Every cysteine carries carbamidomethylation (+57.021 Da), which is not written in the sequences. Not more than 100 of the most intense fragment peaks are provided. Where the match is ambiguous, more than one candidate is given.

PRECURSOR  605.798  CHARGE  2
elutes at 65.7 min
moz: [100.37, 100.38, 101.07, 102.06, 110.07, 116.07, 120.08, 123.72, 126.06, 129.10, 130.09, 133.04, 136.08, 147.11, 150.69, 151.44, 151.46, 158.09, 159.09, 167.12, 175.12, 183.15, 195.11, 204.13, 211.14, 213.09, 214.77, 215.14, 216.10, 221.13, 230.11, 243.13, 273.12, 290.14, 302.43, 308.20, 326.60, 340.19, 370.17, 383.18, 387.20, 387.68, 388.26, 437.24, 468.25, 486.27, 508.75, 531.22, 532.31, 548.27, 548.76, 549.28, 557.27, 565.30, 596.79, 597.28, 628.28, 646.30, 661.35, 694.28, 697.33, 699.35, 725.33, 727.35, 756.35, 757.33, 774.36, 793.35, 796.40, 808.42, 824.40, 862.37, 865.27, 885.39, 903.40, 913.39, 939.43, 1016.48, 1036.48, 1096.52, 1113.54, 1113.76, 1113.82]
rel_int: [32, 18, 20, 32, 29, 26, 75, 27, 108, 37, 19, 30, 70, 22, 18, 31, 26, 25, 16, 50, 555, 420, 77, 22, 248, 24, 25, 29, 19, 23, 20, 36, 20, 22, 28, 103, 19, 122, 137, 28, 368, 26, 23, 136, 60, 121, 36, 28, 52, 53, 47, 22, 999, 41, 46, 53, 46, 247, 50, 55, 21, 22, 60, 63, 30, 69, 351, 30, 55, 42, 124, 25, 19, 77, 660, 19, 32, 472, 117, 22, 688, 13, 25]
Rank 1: PPLEQCVPDR, 0.99
Modified residues: only the fixed ones; Theoretical neutral mass: 1209.5812 Da; Intensity explained: 86%; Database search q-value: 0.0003; Organism: Homo sapiens; Neutral mass: 1209.581 Da; Specificity: one end was not made by the enzyme
Peak identities: {"y1": 175.12, "y2": 290.14, "y3": 387.20, "y4": 486.27, "y5": 646.30, "y6": 774.36, "y6^2": 387.68, "y7": 903.40, "y8": 1016.48, "y8^2": 508.75, "y9": 1113.54, "y9^2": 557.27, "b2": 195.11, "b3": 308.20, "b4": 437.24, "b5": 565.30, "b6": 725.33, "b7": 824.40, "b9": 1036.48, "y1-NH3": 158.09, "y2-NH3": 273.12, "y3-NH3": 370.17, "y6-H2O": 756.35, "y6-NH3": 757.33, "y7-H2O": 885.39, "y9-NH3": 1096.52, "y9-NH3^2": 548.76, "b5-NH3": 548.27, "a2": 167.12, "a6": 697.33, "a7": 796.40, "parent-H2O^2": 596.79, "parent-NH3^2": 597.28, "PL-CO internal": 183.15, "PL internal": 211.14, "PD internal": 213.09, "LE-CO internal": 215.14, "LE internal": 243.13, "PLE internal": 340.19, "PLEQ internal": 468.25, "LEQC internal": 531.22, "PLEQC internal": 628.28, "PLEQCV internal": 727.35, "Imm-Q": 101.07, "Imm-E": 102.06, "Imm-C(cam)": 133.04}

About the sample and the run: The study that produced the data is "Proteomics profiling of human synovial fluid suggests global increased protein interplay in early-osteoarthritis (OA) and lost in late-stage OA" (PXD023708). Sample: Homo sapiens. Sample details: material: synovial fluid; clinical group: knee osteoarthritis. Proteins were subjected to digestion with trypsin. The spectra come from Q Exactive HF-X, and fragmentation was by HCD.